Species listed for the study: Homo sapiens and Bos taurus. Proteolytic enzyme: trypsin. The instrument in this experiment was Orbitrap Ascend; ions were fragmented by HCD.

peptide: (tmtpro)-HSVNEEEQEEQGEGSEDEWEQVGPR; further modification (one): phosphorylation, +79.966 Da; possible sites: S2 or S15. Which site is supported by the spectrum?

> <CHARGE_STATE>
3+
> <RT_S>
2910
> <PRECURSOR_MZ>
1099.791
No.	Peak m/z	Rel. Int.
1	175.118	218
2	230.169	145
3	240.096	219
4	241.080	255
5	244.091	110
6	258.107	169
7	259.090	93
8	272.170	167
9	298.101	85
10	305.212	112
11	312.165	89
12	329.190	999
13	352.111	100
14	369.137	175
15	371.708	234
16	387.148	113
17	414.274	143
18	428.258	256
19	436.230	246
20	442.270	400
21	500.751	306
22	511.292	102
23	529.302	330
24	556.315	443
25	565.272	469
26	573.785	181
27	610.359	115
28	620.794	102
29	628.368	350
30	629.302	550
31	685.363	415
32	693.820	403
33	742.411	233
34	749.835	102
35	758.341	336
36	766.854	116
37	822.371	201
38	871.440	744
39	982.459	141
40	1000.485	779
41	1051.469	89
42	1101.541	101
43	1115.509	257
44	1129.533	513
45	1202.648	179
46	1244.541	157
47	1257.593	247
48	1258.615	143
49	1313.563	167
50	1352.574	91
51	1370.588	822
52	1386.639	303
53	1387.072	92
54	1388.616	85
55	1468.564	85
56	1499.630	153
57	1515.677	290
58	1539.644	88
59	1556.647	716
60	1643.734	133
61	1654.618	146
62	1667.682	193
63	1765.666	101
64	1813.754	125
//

The site of modification is S15; the peptide is (tmtpro)-HSVNEEEQEEQGEGS(ph)EDEWEQVGPR. b7++ at 565.272, b8++ at 629.302 and b7+ at 1129.533: consistent with S15, not with S2.

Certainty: confident, 99%
Peak labels: 175.118 (y1+), 272.170 (y2+), 329.190 (y3+), 428.258 (y4+), 556.315 (y5+), 685.363 (y6+), 871.440 (y7+), 1115.509 (y9+), 1244.541 (y10+), 1468.564 (y12+), 1654.618 (y14+), 442.270 (b1+), 529.302 (b2+), 628.368 (b3+), 742.411 (b4+), 371.708 (b4++), 436.230 (b5++), 1000.485 (b6+), 500.751 (b6++), 1129.533 (b7+), 565.272 (b7++), 1257.593 (b8+), 629.302 (b8++), 1386.639 (b9+), 693.820 (b9++), 1515.677 (b10+), 758.341 (b10++), 1643.734 (b11+), 822.371 (b11++), 312.165 (y3-NH3+), 982.459 (y8-H2O+), 1313.563 (y11-H3PO4+), 1370.588 (y12-H3PO4+), 1499.630 (y13-H3PO4+), 1556.647 (y14-H3PO4+), 1765.666 (y15-NH3+), 1813.754 (y16-H3PO4+), 511.292 (b2-H2O+), 610.359 (b3-H2O+), 749.835 (b10-NH3++), 414.274 (a1+), 1101.541 (a7+), 240.096 (internal EQ-H2O), 241.080 (internal EE-H2O), 244.091 (internal NE), 258.107 (internal EQ), 259.090 (internal EE), 369.137 (internal EEQ-H2O), 387.148 (internal EEQ), 305.212 (whole tag)